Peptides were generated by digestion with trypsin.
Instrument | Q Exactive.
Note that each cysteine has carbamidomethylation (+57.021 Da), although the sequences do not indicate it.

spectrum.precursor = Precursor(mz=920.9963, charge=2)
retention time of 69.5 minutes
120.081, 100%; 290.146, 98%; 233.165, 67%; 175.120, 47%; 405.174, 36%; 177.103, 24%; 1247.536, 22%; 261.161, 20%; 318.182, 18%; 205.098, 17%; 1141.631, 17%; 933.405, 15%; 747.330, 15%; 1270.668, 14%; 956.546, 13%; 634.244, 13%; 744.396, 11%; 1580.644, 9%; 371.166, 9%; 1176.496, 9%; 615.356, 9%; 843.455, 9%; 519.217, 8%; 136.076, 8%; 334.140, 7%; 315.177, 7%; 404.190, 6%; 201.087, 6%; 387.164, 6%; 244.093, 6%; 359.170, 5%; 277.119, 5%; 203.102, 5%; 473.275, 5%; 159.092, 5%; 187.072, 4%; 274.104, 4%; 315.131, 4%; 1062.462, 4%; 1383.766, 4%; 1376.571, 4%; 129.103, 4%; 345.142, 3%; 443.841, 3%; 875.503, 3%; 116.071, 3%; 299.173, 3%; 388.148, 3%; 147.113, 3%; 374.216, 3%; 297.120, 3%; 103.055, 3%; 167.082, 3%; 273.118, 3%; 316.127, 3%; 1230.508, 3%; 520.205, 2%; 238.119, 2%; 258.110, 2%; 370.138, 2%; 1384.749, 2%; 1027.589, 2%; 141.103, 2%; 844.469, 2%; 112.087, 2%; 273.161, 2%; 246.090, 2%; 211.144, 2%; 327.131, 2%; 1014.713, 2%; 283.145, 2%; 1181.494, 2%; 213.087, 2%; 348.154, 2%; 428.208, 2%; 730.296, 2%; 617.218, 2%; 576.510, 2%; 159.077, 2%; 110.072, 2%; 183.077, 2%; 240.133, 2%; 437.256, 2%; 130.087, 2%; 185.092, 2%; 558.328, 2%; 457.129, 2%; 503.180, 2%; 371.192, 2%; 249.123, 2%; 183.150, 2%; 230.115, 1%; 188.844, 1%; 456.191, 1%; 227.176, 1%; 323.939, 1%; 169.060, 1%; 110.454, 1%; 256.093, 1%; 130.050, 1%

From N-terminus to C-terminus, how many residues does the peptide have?
18 residues long.

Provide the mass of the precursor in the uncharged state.
1839.978 Da, found by subtracting 1.00728 from the m/z and multiplying the difference by 2.

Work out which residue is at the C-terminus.
Arginine, i.e. R.

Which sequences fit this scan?
LSGEALENALVEGLAAQR
Estimated confidence: near certain, 99%
Close rivals: nothing close

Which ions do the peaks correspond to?
m/z 175.120: y1
m/z 374.216: y3
m/z 558.328: y5
m/z 615.356: y6
m/z 744.396: y7
m/z 843.455: y8
m/z 956.546: y9
m/z 1027.589: y10
m/z 1141.631: y11
m/z 1270.668: y12
m/z 1383.766: y13
m/z 240.133: b3-H2O
m/z 112.087: imm. R-NH3